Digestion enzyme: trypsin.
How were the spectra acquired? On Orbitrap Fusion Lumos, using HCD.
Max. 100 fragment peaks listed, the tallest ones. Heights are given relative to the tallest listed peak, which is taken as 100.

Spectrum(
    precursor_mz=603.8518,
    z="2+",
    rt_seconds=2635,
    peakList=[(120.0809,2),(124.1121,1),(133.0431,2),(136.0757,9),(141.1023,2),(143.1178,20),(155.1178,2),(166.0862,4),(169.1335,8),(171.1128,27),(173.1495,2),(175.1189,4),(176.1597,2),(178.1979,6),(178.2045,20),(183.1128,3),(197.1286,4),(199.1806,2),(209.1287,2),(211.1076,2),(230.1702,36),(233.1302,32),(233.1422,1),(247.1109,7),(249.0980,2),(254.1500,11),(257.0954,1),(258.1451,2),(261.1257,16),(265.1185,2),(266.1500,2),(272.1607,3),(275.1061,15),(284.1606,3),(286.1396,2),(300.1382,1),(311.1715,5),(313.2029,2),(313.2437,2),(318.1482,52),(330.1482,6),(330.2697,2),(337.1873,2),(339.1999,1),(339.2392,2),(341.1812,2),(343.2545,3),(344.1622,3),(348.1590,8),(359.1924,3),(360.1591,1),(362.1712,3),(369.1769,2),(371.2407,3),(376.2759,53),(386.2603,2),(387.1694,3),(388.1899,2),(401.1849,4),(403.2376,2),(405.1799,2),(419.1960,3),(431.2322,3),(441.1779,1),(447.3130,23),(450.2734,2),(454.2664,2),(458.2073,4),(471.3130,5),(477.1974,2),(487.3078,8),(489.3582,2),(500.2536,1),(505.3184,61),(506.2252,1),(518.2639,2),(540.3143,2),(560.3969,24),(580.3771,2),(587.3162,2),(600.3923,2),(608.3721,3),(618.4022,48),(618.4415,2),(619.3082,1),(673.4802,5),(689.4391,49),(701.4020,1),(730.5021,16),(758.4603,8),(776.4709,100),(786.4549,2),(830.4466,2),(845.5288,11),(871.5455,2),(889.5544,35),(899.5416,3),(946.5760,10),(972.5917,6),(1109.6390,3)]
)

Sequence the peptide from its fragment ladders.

The precursor, m/z 603.8518 with charge state 2+, has neutral mass 1205.689 Da.

y series from the C-terminal end, starting value H2O + H+ (19.018):
y1 376.2759: +357.2581 = K(+229.16)
y2 505.3184: +129.0425 = E
y3 618.4022: +113.0838 = L/I
y4 689.4391: +71.0369 = A
y5 776.4709: +87.0318 = S
y6 889.5544: +113.0835 = L/I
Delta (MH+ - last y): 317.14 = a gap (residues unknown)

b series, N-terminal end first, starting from the mass of a proton (1.007):
b2 171.1128: +170.1055 = tentatively A + V, or G + L/I, order unknown
b3 318.1482: +147.0354 = M(+15.99)
b4 431.2322: +113.0840 = L/I
b5 518.2639: +87.0317 = S

Reading, N- to C-terminus: [170.1055 Da]M(ox)LSALEK(tmt) (unresolved stretches are given as masses). I and L are not distinguished.

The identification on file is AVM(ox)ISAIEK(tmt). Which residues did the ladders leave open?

Gap 170.1055 -> AV (170.106)
Peptide mass: 1205.689 Da (calculated).

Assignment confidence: 0.99
Fragment matches: 143.1178 = a2 | 171.1128 = b2 | 230.1702 = cleaved tag | 233.1302 = int M(ox)I-CO | 247.1109 = int VM(ox) | 254.1500 = b3-CH4SO | 261.1257 = int M(ox)I | 272.1607 = int ISA | 300.1382 = b3-H2O | 318.1482 = b3 | 330.1482 = int M(ox)IS-H2O | 348.1590 = int M(ox)IS | 376.2759 = y1 | 403.2376 = a4 | 419.1960 = int M(ox)ISA | 431.2322 = b4 | 454.2664 = b5-CH4SO | 487.3078 = y2-H2O | 500.2536 = b5-H2O | 505.3184 = y2 | 518.2639 = b5 | 600.3923 = y3-H2O | 618.4022 = y3 | 689.4391 = y4 | 758.4603 = y5-H2O | 776.4709 = y5 | 871.5455 = y6-H2O | 889.5544 = y6 | 972.5917 = y7-CH4SO